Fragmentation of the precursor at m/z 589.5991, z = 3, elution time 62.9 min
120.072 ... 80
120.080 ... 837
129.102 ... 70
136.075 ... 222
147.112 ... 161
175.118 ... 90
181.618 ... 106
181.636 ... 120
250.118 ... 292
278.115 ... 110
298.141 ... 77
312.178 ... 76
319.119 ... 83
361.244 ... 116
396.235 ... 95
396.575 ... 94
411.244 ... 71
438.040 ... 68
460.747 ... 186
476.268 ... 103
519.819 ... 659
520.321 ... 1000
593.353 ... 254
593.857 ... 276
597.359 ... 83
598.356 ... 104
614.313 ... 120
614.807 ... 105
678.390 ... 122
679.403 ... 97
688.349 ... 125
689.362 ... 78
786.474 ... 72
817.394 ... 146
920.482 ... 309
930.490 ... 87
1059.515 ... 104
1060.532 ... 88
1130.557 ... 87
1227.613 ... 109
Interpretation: NYDM(ox)PAEIENYVHR
ID confidence: confident, 99%
Molecular formula: C76H111N21O26S | Error: +1.4 ppm | Share of listed intensity explained: 24% | Bond coverage: 10 of 13 | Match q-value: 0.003 | Precursor neutral mass: 1765.775 Da | Peptide ends: one end was not made by the enzyme | Order not shown by the fragments: N1-Y2, D3-M4, N10-Y11
Ion assignments: 175.118: y1; 312.178: y2; 411.244: y3; 688.349: y5; 817.394: y6; 930.490: y7; 1059.515: y8; 1130.557: y9; 1227.613: y10; 614.313: y10²⁺; 278.115: b2; 250.118: a2; 298.141: internal PAE; 136.075: Y immonium

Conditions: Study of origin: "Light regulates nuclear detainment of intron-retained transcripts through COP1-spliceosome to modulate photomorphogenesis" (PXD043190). Species sampled: Arabidopsis thaliana. Recorded for this sample: genotype: DCS2 overexpression (YFP tag); treatment: immunoprecipitation bait DCS2 (YFP tag). The proteins had been digested by trypsin. Precursors were fragmented using HCD; instrument: Orbitrap Fusion.